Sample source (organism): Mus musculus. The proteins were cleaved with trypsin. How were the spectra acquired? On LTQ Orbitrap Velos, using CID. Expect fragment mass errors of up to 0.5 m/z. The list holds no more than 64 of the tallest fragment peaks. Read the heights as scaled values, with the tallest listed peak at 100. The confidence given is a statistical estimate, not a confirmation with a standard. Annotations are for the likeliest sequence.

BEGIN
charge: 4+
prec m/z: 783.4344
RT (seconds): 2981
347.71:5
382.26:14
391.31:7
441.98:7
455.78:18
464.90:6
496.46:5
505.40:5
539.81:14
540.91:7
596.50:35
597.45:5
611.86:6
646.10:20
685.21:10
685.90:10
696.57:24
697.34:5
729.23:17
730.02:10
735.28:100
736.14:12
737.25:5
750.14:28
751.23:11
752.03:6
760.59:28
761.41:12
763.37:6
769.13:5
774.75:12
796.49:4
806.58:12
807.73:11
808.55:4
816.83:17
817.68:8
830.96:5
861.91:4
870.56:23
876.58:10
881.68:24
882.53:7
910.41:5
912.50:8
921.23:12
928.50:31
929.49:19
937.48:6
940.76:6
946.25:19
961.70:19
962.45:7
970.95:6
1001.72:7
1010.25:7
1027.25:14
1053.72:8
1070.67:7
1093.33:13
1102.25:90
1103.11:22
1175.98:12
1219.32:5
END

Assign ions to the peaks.
b4++ 347.71
b5++ 391.31
b6++ 464.90
y4++ 496.46
y2 505.40
y5++ 539.81
y6++ 596.50
y7++ 646.10
b10++ 685.21
y8++ 696.57
y15+++ 735.28
b11++ 750.14
y9++ 760.59
b5-H2O 763.37
b12++ 806.58
y10++ 816.83
b13++ 870.56
y11++ 881.68
b6-H2O 910.41
b14++ 921.23
b6 928.50
b6 13C 929.49
y12++ 946.25
b15-H2O++ 961.70
y13++ 1010.25
b16++ 1027.25
y14++ 1053.72
b17++ 1070.67
y15-H2O++ 1093.33
y15++ 1102.25
y16++ 1175.98
y17++ 1219.32

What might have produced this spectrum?
[+229.1629]-HQQASFPSQEELQTVISEK[+229.1629]EK[+229.1629] (firm, 99%)

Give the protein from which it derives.
Kinectin (Ktn1, Q61595), residues 962 to 982 (not unique: other genes encoding it, 1).

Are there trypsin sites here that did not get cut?
1 (after K19).

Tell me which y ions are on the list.
y2, y4, y5, y6, y7, y8, y9, y10, y11, y12, y13, y14, y15, y16 and y17.